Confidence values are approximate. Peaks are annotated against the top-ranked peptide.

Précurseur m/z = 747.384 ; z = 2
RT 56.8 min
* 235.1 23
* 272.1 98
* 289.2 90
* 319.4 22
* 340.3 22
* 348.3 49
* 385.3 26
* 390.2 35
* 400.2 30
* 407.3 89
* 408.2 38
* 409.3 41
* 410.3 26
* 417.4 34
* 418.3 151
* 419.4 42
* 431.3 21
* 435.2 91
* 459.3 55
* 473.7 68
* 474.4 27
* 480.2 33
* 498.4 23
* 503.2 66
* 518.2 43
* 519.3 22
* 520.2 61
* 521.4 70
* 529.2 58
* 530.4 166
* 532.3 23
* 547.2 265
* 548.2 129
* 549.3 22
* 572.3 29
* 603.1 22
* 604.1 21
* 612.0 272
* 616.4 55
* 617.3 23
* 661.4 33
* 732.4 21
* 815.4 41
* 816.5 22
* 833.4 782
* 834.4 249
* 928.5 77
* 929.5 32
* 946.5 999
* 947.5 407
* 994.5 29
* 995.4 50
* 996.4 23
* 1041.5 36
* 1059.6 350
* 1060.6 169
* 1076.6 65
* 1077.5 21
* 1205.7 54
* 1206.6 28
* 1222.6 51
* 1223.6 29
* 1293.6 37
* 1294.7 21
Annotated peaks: {"y3": 289.2, "y4": 418.3, "y5": 547.2, "y6": 732.4, "y7": 833.4, "y8": 946.5, "y9": 1059.6, "y10": 1222.6, "y10++": 612.0, "y11": 1293.6, "b3": 272.1, "b4": 435.2, "b5": 548.2, "b6": 661.4, "b9": 1076.6, "y4-H2O": 400.2, "y5-H2O": 529.2, "y7-H2O": 815.4, "y8-H2O": 928.5, "y9-H2O": 1041.5, "a4": 407.3, "a5": 520.2, "y4 M+1": 419.4, "b5 M+1": 549.3, "y7-H2O M+1": 816.5, "y7 M+1": 834.4, "y9 M+1": 1060.6, "b9 M+1": 1077.5, "y10 M+1": 1223.6, "y11 M+1": 1294.7}
Putative peptide: AEAYILTK(cam)EEGGR [90%]
PTMs: carbamidomethylation on K8
Chemical formula: C64H104N18O23
Monoisotopic mass: 1492.7522 Da
Backbone bonds with an ion: 9 of 12
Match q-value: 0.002
Source protein: Elongation factor Tu (tuf, Q6MJ00)
Taxon: Bdellovibrio bacteriovorus
Stretches of unproven order: A1-E2, G11-R13

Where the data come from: Conditions of this sample: organism: Bdellovibrio bacteriovorus; material: cells; extract: sucrose gradient top fraction (soluble cytosolic proteins); method: LTQ Orbitrap Velos, CID, 120 min stepped gradient. enzyme=trypsin. Fragmentation method: CID. Fragments were measured at unit resolution, so match them within 0.5 m/z.